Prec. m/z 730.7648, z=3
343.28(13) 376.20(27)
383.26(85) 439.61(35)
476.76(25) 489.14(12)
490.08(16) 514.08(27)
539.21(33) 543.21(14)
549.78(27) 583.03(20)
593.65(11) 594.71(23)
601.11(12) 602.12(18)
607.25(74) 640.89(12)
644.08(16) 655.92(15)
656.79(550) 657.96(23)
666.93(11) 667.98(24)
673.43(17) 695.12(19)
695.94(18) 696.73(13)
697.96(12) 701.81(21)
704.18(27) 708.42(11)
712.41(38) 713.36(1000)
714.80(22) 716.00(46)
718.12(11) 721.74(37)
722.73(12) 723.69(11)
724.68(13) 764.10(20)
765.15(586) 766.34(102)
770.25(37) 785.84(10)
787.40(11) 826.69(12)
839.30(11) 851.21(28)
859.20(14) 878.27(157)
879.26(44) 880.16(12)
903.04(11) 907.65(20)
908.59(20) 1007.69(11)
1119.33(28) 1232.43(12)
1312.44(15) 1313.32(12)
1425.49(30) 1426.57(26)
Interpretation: [TMT6plex]-VTQVLSLGADVLPEYK[TMT6plex] (almost certain, 99%)
Modifications: a TMT 6/10/11-plex tag on the N-terminus and a TMT 6/10/11-plex tag on K16 | Monoisotopic mass: 2189.2713 Da | Precursor error: +0.6 ppm | Matched intensity: 80% | Bonds covered: 9 of 15 | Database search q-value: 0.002 | Observed mass: 2189.273 Da | Residues the ladder does not order: V1-L5, S6-G8
Ion assignments:
343.28(13) [unknown] 376.20(27) [y1]
383.26(85) [y4²⁺] 439.61(35) [y5²⁺]
476.76(25) [unknown] 489.14(12) [unknown]
490.08(16) [unknown] 514.08(27) [b8²⁺]
539.21(33) [y2] 543.21(14) [unknown]
549.78(27) [b9²⁺] 583.03(20) [unknown]
593.65(11) [unknown] 594.71(23) [unknown]
601.11(12) [unknown] 602.12(18) [unknown]
607.25(74) [b10²⁺] 640.89(12) [unknown]
644.08(16) [unknown] 655.92(15) [unknown]
656.79(550) [b11²⁺] 657.96(23) [unknown]
666.93(11) [unknown] 667.98(24) [y3]
673.43(17) [unknown] 695.12(19) [unknown]
695.94(18) [unknown] 696.73(13) [unknown]
697.96(12) [unknown] 701.81(21) [y11-H2O²⁺]
704.18(27) [b12-H2O²⁺] 708.42(11) [unknown]
712.41(38) [unknown] 713.36(1000) [b12²⁺]
714.80(22) [unknown] 716.00(46) [unknown]
718.12(11) [unknown] 721.74(37) [unknown]
722.73(12) [unknown] 723.69(11) [unknown]
724.68(13) [unknown] 764.10(20) [unknown]
765.15(586) [y4] 766.34(102) [y4+i]
770.25(37) [b5] 785.84(10) [unknown]
787.40(11) [unknown] 826.69(12) [unknown]
839.30(11) [unknown] 851.21(28) [unknown]
859.20(14) [unknown] 878.27(157) [y5]
879.26(44) [y5+i] 880.16(12) [unknown]
903.04(11) [unknown] 907.65(20) [b15²⁺]
908.59(20) [unknown] 1007.69(11) [unknown]
1119.33(28) [unknown] 1232.43(12) [unknown]
1312.44(15) [unknown] 1313.32(12) [unknown]
1425.49(30) [b12] 1426.57(26) [b12+i]

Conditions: Organism(s): Mus musculus. Proteins were subjected to digestion with trypsin. The data were collected using CID fragmentation. Expect fragment mass errors of up to 0.5 m/z.